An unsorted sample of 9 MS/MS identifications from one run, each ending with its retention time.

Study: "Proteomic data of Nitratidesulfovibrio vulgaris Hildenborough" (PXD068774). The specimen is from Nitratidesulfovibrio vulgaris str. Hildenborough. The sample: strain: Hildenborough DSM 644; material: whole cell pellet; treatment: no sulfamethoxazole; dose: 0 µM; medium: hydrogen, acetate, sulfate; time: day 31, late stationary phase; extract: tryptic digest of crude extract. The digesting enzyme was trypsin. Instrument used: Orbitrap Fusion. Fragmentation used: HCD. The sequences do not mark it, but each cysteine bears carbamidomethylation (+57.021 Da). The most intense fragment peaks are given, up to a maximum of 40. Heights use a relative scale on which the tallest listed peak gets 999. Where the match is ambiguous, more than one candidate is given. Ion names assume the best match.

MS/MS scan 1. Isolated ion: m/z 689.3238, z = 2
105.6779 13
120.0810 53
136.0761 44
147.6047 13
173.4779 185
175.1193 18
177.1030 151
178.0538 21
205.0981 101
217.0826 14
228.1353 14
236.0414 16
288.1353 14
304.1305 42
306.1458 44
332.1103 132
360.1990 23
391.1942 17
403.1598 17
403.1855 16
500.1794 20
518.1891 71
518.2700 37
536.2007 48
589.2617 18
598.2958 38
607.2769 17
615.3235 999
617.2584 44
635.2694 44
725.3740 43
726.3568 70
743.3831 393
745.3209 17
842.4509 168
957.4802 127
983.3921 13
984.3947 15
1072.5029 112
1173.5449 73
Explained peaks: 175.1193 y1, 360.1990 y3, 518.2700 y5, 615.3235 y6, 743.3831 y7, 842.4509 y8, 957.4802 y9, 1072.5029 y10, 1173.5449 y11, 205.0981 b2, 306.1458 b3, 536.2007 b5, 635.2694 b6, 598.2958 y6-NH3, 725.3740 y7-H2O, 726.3568 y7-NH3, 288.1353 b3-H2O, 403.1598 b4-H2O, 518.1891 b5-H2O, 617.2584 b6-H2O, 745.3209 b7-H2O, 177.1030 a2, 607.2769 a6, 217.0826 TD internal, 228.1353 VQ internal, 332.1103 TDD internal, 120.0810 Imm-F
Best match: GFTDDVQPSANAR (confidence 99%)
Eluted at 28.9 min

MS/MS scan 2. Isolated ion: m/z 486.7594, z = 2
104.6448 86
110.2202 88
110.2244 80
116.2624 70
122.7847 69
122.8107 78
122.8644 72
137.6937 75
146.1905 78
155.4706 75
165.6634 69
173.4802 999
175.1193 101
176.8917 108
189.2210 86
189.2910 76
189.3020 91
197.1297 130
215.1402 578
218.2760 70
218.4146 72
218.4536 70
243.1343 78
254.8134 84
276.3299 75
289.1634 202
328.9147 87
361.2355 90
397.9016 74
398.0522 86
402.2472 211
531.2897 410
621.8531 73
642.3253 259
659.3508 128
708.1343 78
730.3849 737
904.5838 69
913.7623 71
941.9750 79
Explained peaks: 175.1193 y1, 289.1634 y2, 402.2472 y3, 531.2897 y4, 659.3508 y5, 730.3849 y6, 243.1343 b2, 642.3253 y5-NH3, 215.1402 a2
Best match: ELAQEINR (confidence 99%)
Eluted at 25.3 min

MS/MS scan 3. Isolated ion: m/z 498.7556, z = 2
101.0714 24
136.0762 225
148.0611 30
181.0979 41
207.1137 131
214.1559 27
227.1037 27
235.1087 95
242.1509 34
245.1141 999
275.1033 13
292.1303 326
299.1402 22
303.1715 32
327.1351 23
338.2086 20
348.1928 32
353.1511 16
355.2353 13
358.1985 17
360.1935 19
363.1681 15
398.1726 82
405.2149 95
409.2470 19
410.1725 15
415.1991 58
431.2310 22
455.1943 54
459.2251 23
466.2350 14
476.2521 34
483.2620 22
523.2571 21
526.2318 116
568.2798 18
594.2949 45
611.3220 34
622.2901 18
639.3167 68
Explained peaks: 148.0611 y1, 245.1141 y2, 358.1985 y3, 235.1087 b2, 398.1726 b3, 526.2318 b4, 639.3167 b5, 227.1037 y2-H2O, 622.2901 b5-NH3, 207.1137 a2, 611.3220 a5, 214.1559 QI-CO internal, 242.1509 QI internal, 292.1303 YQ internal, 299.1402 YY-CO internal, 327.1351 YY internal, 355.2353 QII internal, 405.2149 YQI internal, 455.1943 YYQ internal, 568.2798 YYQI internal, 101.0714 Imm-Q, 136.0762 Imm-Y
Best match: AYYQIIPE (confidence 99%)
Eluted at 65.7 min

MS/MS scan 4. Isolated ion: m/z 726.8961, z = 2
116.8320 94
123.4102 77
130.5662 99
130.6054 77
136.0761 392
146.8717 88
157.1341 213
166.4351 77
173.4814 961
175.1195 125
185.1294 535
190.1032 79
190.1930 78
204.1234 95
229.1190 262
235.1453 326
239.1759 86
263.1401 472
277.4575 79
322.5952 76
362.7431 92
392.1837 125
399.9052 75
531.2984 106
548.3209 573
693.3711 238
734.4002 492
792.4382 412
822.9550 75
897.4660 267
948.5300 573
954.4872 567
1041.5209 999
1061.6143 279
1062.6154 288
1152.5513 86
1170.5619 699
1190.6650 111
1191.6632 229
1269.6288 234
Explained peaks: 175.1195 y1, 693.3711 y6, 792.4382 y7, 948.5300 y9, 1061.6143 y10, 1190.6650 y11, 263.1401 b2, 392.1837 b3, 235.1453 a2, 136.0761 Imm-Y, 1062.6154 y10+i
Best match: VYELGVVANYVAR (confidence 99%)
Further peaks fit a co-eluting peptide: LAVESGYWPLYR, 2+, precursor 727.38. Ions: 185.1294 b2, 548.3209 y4, 734.4002 y5, 897.4660 y6, 954.4872 y7, 1041.5209 y8, 1170.5619 y9, 1269.6288 y10
Eluted at 84.3 min

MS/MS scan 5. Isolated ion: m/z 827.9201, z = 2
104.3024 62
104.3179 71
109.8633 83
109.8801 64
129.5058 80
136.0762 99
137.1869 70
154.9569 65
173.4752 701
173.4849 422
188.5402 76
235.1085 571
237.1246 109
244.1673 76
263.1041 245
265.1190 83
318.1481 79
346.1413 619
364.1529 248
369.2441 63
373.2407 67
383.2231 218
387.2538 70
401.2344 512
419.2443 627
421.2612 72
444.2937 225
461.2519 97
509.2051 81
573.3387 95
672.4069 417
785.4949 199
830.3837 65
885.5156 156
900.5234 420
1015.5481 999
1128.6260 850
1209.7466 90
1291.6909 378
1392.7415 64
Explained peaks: 444.2937 y4, 573.3387 y5, 672.4069 y6, 785.4949 y7, 900.5234 y8, 1015.5481 y9, 1128.6260 y10, 1291.6909 y11, 1392.7415 y12, 263.1041 b2, 364.1529 b3, 346.1413 b3-H2O, 509.2051 b4-H2O, 235.1085 a2, 237.1246 TY-CO internal, 265.1190 TY internal, 136.0762 Imm-Y
Best match: DFTYIDDIVEGVLR (confidence 99%)
Eluted at 117.0 min

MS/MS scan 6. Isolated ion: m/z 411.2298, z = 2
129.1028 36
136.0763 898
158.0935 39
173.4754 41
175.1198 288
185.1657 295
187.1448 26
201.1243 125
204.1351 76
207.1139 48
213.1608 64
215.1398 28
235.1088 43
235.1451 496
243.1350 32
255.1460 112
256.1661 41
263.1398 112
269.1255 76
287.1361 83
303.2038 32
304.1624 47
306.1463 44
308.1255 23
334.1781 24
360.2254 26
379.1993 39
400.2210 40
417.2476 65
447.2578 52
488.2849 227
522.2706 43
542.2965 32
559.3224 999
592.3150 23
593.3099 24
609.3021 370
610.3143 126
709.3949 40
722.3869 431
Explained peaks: 175.1198 y1, 304.1624 y2, 417.2476 y3, 488.2849 y4, 559.3224 y5, 722.3869 y6, 263.1398 b2, 334.1781 b3, 158.0935 y1-NH3, 287.1361 y2-NH3, 400.2210 y3-NH3, 542.2965 y5-NH3, 235.1451 a2, 207.1139 YA-CO internal, 215.1398 IE-CO internal, 235.1088 YA internal, 243.1350 IE internal, 256.1661 AAI internal, 306.1463 YAA internal, 136.0763 Imm-Y
Best match: VYAAIER (confidence 99%)
Further peaks fit a co-eluting peptide: IVYSGVGK, 2+, precursor 411.74. Ions: 204.1351 y2, 213.1608 b2, 303.2038 y3, 360.2254 y4, 447.2578 y5, 709.3949 y7
Eluted at 24.4 min

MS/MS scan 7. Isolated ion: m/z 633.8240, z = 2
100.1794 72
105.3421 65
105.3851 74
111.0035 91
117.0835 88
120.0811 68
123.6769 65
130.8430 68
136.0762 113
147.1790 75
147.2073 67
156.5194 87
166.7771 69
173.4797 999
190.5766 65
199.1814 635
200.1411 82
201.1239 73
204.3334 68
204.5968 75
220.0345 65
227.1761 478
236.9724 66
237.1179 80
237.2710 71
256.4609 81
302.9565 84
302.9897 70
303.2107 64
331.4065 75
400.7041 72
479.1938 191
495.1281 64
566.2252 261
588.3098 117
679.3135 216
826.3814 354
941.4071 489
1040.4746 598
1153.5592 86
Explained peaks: 479.1938 y4, 566.2252 y5, 679.3135 y6, 826.3814 y7, 941.4071 y8, 1040.4746 y9, 1153.5592 y10, 227.1761 b2, 199.1814 a2, 201.1239 LS internal, 120.0811 Imm-F
Best match: LLVDFLSGCDK (confidence 99%)
Eluted at 85.3 min

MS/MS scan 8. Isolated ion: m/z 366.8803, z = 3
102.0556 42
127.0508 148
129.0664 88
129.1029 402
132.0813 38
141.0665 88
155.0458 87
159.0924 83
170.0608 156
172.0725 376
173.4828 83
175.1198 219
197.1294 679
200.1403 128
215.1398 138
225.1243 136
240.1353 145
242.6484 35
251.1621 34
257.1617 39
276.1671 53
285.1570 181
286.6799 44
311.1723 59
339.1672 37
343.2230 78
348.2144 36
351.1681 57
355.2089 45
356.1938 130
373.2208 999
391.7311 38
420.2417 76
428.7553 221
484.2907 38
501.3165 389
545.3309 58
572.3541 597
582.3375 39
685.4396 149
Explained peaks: 175.1198 y1, 276.1671 y2, 373.2208 y3, 501.3165 y4, 251.1621 y4²⁺, 572.3541 y5, 286.6799 y5²⁺, 685.4396 y6, 343.2230 y6²⁺, 428.7553 y8²⁺, 355.2089 y3-H2O, 356.1938 y3-NH3, 484.2907 y4-NH3, 242.6484 y4-NH3²⁺, 391.7311 y7-NH3²⁺, 420.2417 y8-NH3²⁺, 225.1243 b2-H2O, 102.0556 a1, 215.1398 a2, 172.0725 GN internal, 200.1403 AK internal, 285.1570 LGN internal
Best match: ELGNLAKPTR (confidence 99%)
Eluted at 46.1 min

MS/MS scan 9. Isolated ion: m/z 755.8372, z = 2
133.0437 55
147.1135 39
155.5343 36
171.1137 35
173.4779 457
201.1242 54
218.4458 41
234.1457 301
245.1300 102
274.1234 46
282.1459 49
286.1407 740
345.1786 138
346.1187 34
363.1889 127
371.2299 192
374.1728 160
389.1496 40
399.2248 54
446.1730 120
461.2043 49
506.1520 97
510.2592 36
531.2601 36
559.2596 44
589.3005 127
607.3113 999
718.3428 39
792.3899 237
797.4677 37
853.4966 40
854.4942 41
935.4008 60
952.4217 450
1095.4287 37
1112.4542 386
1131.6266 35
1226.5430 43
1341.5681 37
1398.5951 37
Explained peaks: 147.1135 y1, 234.1457 y2, 363.1889 y3, 510.2592 y4, 607.3113 y5, 792.3899 y7, 952.4217 y8, 1112.4542 y9, 171.1137 b2, 286.1407 b3, 399.2248 b4, 559.2596 b5, 345.1786 y3-H2O, 589.3005 y5-H2O, 718.3428 y6-NH3, 935.4008 y8-NH3, 1095.4287 y9-NH3, 371.2299 a4, 531.2601 a5, 245.1300 PF internal, 274.1234 LC internal, 346.1187 CGQ internal, 374.1728 PFE internal, 389.1496 DLC internal, 446.1730 GDLC internal, 461.2043 PFES internal, 506.1520 CCGQ internal, 133.0437 Imm-C(cam)
Best match: LGDLCCGQPFESK (confidence 99%)
Eluted at 51.8 min